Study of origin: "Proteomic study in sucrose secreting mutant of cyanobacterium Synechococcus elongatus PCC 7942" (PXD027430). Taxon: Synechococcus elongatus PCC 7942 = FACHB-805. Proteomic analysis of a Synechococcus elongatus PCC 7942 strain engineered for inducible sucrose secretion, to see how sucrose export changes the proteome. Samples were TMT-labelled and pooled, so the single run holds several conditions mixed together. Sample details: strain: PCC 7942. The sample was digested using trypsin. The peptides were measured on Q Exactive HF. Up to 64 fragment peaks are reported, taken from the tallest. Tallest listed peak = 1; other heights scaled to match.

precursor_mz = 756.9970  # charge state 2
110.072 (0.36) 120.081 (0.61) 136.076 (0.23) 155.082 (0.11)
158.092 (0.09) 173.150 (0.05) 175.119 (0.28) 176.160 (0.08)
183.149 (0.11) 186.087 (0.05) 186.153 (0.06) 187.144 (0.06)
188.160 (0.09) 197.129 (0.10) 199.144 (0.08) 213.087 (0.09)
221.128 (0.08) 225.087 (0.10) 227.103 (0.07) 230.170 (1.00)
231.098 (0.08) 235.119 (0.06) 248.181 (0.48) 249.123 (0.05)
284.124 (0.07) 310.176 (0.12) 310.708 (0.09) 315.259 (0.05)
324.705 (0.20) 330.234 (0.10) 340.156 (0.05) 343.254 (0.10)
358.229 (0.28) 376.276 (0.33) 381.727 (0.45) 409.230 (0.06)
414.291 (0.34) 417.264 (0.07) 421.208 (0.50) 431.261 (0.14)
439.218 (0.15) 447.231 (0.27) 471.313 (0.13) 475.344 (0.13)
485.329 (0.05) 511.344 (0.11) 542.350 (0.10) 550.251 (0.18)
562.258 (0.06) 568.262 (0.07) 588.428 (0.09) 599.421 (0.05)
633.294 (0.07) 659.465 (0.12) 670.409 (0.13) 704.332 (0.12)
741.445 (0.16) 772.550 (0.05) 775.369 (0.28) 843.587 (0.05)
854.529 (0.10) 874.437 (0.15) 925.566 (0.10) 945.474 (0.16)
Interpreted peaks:
230.170,cleaved tag
330.234,a1
358.229,b1
376.276,y1
471.313,b2
475.344,y2
542.350,b3
588.428,y3
659.465,y4
670.409,b4
741.445,b5
772.550,y5
843.587,y6
854.529,b6
925.566,b7
Match: [TMT6plex]-QIAQAIALVK[TMT6plex] (prob. 99%)
Modifications: a TMT 6/10/11-plex tag on the N-terminus and a TMT 6/10/11-plex tag on K10 | Molecular formula: C64[13C]8H127N15[15N]2O17 | Precursor error: -0.7 ppm | Matched intensity: 28% | Backbone bonds with an ion: 9 of 9 | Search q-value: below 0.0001 | Species: Synechococcus elongatus | Order taken from the database: none